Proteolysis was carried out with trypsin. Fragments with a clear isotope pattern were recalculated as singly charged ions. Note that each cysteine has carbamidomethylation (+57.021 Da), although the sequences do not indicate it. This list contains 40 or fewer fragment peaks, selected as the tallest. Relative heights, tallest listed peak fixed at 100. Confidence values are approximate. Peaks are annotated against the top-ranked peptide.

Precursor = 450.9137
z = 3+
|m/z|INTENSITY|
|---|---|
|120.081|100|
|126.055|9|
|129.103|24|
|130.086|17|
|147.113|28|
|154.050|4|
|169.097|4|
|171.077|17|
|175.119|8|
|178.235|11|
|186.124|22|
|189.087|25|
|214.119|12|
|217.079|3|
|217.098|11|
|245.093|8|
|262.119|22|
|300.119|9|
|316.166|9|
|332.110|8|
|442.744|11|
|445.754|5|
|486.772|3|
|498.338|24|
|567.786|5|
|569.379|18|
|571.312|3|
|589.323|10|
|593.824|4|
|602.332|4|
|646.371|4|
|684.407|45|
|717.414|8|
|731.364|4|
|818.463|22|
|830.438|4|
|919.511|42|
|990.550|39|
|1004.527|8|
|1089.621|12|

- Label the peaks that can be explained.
  immonium F: 120.081
y(8): 919.511
y(9): 990.550
y(1): 147.113
y(1)-H2O: 129.103
b(2): 262.119
y(7): 818.463
internal NV-CO: 186.124
y(1)-NH3: 130.086
internal NV: 214.119
y(10): 1089.621
y(5): 589.323
y(6): 717.414
b(2)-NH3: 245.093
y(11)-NH3²⁺: 593.824
y(11)²⁺: 602.332
y(5)-H2O: 571.312
y(9)-H2O²⁺: 486.772

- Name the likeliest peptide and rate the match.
  FNVATTKEEAIK
Confidence: high, 99%

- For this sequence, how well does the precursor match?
  We calculate m/z 450.9136, so the error is +0.1 ppm.

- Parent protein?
  Succinate--CoA ligase [ADP-forming] subunit beta, mitochondrial (LOC113493526, A0A7E5VGA9, Trichoplusia ni), residues 62 to 73.